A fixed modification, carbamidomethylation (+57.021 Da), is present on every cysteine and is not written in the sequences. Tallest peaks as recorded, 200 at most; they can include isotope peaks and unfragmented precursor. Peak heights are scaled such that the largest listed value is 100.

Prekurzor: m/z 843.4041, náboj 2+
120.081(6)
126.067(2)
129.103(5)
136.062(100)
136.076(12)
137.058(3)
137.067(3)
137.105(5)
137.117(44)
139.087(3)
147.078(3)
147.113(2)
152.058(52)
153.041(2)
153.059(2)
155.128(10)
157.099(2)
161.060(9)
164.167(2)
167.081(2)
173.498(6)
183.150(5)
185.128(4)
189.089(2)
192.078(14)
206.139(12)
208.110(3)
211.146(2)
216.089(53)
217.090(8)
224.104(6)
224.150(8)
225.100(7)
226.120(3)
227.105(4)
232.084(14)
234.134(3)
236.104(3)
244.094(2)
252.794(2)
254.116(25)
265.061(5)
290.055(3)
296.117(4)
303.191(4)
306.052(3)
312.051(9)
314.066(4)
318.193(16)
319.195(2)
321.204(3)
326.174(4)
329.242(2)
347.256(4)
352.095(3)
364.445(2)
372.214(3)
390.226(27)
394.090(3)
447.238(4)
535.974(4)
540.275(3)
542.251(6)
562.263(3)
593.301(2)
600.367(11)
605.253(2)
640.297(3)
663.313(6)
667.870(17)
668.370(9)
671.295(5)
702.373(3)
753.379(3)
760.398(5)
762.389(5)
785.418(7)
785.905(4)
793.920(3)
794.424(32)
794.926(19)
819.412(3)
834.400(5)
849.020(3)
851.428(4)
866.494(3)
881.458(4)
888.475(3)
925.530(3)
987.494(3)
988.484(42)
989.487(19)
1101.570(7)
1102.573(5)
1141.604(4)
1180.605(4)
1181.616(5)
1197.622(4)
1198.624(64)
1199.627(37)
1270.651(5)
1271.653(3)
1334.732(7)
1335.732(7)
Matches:
#1 S(+79.97)PSK(+8.01)PLPEVTDEYK(+8.01) (almost certain, 98%)
Modified residues: phosphorylation on S1, a heavy SILAC label on K4 and a heavy SILAC label on K14
Theoretical neutral mass: 1684.7932 Da
Precursor mass error: +0.3 ppm
Cleavages seen: 11 of 13
Observed mass: 1684.794 Da
Residues the ladder does not order: S1-P2, P7-E8
Marked peaks: 155.13 [y(1)]; 318.19 [y(2)]; 447.24 [y(3)]; 562.26 [y(4)]; 663.31 [y(5)]; 762.39 [y(6)]; 988.48 [y(8)]; 1101.57 [y(9)]; 1198.62 [y(10)]; 1334.73 [y(11)]; 667.87 [y(11)++]; 265.06 [b(2)]; 352.10 [b(3)]; 137.12 [y(1)-H2O]; 1180.61 [y(10)-H2O]; 702.37 [y(12)-H2O++]; 167.08 [b(2)-H3PO4]; 254.12 [b(3)-H3PO4]; 390.23 [b(4)-H3PO4]; 600.37 [b(6)-H3PO4]; 925.53 [b(9)-H3PO4]; 1141.60 [b(11)-H3PO4]; 1270.65 [b(12)-H3PO4]; 794.42 [parent-H3PO4++]; 834.40 [parent-H2O++]; 303.19 [int(PSK(+8.01)-H2O)]; 321.20 [int(PSK(+8.01))]; 326.17 [int(PEV)]; 347.26 [int(K(+8.01)PL)]; 542.25 [int(PEVTD)]; 671.30 [int(PEVTDE)]; 136.08 [imm(Y)]; 319.20 [y(2) M+1]; 668.37 [y(11)++ M+1]; 794.93 [parent-H3PO4++ M+1]; 989.49 [y(8) M+1]; 1102.57 [y(9) M+1]; 1181.62 [y(10)-H2O M+1]; 1199.63 [y(10) M+1]; 1271.65 [b(12)-H3PO4 M+1]; 1335.73 [y(11) M+1]

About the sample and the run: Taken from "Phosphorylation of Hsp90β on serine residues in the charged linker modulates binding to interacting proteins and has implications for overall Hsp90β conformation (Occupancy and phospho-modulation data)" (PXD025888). Organism(s): Homo sapiens. Spectra were acquired on Orbitrap Fusion.